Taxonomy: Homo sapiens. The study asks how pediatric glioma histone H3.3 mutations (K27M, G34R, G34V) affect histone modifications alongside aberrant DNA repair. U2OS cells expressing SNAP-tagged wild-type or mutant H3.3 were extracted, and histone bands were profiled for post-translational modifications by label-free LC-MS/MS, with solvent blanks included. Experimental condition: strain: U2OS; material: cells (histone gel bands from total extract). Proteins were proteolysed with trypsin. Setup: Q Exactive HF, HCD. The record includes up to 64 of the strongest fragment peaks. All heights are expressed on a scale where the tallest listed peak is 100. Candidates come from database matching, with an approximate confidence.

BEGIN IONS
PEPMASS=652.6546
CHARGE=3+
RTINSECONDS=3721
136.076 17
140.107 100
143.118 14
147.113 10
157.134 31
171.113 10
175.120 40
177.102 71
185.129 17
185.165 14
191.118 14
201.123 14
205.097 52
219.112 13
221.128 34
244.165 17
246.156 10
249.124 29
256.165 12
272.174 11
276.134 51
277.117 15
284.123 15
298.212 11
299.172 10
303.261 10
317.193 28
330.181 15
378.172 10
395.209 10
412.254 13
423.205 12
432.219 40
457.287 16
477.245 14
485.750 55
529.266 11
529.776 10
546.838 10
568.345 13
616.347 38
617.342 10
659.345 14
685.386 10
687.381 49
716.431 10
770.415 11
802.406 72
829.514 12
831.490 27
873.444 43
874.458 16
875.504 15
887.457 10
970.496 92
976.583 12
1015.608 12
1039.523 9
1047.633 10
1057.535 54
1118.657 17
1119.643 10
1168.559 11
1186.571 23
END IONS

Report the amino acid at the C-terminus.
That is arginine (R).

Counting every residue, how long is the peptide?
18 amino acid residues.

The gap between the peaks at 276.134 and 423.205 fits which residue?
A residue mass of 147.068, that of phenylalanine (F), matches the observed gap of 147.071.

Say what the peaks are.
y1 +R = 175.120 | y2 +A = 246.156 | y3 +A = 317.193 | y4 +D = 432.219 | y5 +K[Propionyl] = 616.347 | y6 +A = 687.381 | y7 +D = 802.406 | y8 +A = 873.444 | y9 +P = 970.496 | y9^2 = 485.750 | y10 +S = 1057.535 | y10^2 = 529.266 | y11 +E = 1186.571 | b2 +GF = 205.097 | b3 +A = 276.134 | b4 +F = 423.205 | y9-NH3^2 = 477.245 | y10-H2O = 1039.523 | y11-H2O = 1168.559 | a2 = 177.102 | a4 = 395.209 | FA-CO internal = 191.118 | VT internal = 201.123 | FA internal = 219.112 | TF-CO internal = 221.128 | TF internal = 249.124 | AK[Propionyl] internal = 256.165 | FE internal = 277.117 | PAD internal = 284.123

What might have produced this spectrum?
GFAFVTFESPADAK[Propionyl]DAAR
Assignment confidence: 90%

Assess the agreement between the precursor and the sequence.
Theoretical m/z = 652.6548, thus error = -0.3 ppm.

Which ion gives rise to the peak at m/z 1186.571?
m/z 1186.571 is labelled y11, which refers to the last 11 residues (ESPADAKDAAR), charge 1+.

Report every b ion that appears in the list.
b2, b3 and b4.

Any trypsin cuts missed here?
It has none.